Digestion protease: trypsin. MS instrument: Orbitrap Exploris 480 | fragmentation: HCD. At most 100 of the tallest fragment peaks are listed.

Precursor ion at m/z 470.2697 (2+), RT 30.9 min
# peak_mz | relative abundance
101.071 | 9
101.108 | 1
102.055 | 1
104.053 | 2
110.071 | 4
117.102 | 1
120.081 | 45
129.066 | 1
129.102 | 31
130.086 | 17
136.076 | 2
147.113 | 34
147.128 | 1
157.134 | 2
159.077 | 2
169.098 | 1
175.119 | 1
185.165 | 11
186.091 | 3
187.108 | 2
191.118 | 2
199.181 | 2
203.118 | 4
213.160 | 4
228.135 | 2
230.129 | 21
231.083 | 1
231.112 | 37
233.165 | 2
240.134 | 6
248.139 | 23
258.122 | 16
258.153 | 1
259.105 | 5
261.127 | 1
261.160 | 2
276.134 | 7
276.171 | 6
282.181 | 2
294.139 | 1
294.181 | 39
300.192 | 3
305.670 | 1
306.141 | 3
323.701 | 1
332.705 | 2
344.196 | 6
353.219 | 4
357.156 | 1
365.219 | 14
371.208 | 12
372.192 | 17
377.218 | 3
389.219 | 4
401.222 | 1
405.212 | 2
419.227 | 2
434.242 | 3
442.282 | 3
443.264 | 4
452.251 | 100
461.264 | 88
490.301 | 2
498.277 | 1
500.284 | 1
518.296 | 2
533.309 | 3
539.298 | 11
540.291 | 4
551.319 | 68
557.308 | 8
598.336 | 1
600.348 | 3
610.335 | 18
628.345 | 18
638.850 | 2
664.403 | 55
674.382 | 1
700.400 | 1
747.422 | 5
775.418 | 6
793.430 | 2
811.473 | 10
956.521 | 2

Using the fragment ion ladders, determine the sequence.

With a charge of 2+, the precursor at m/z 470.2697 amounts to 938.525 Da as a neutral molecule.

y ladder from the C-terminus, baseline water + proton = 19.018:
y1 147.113: +128.095 = K
y2 294.181: +147.068 = F
y3 365.219: +71.038 = A
y4 452.251: +87.032 = S
y5 551.319: +99.068 = V
y6 664.403: +113.084 = L/I
y7 811.473: +147.070 = F
Last y -> MH+ (whole peptide): 128.06 = Q

b series, N-terminal residue first, counted from a proton (1.007):
b2 276.134: +275.127 = tentatively F + Q, or K + M(+15.99), order unknown
b3 389.219: +113.085 = L/I
b(n) 793.430: +404.211 = an unread stretch
Interval from the last b ion to the full peptide (MH+ less H2O): 128.09 = K

QFLVSAFK is the matched peptide, and its calculated mass is 938.523 Da. The masses do not tell L from I, so that choice is not read from the ladders.

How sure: high, 99%
Matched peaks: y4 452.251 | precursor-18^2 461.264 | y5 551.319 | y6 664.403 | immonium F 120.081 | y2 294.181 | y1 147.113 | y1-18 129.102 | a2 248.139 | b6-18 628.345 | y1-17 130.086 | b3-17 372.192 | b2-18 258.122 | y3 365.219 | b3-18 371.208 | int LV-28 185.165 | y7 811.473 | a1 101.071 | b5-18 557.308 | b2 276.134 | b7-18 775.418 | y2-18 276.171 | b2-17 259.105 | b3 389.219 | int LV 213.160 | y5-18 533.309 | y4-18 434.242 | int LVS 300.192 | b7 793.430 | int VS 187.108 | int VSAF 405.212 | int FL 261.160 | y6^2 332.705 | int LVS-18 282.181 | int SA 159.077 | int FL-28 233.165 | y6-18^2 323.701 | int VS-18 169.098 | immonium K 101.108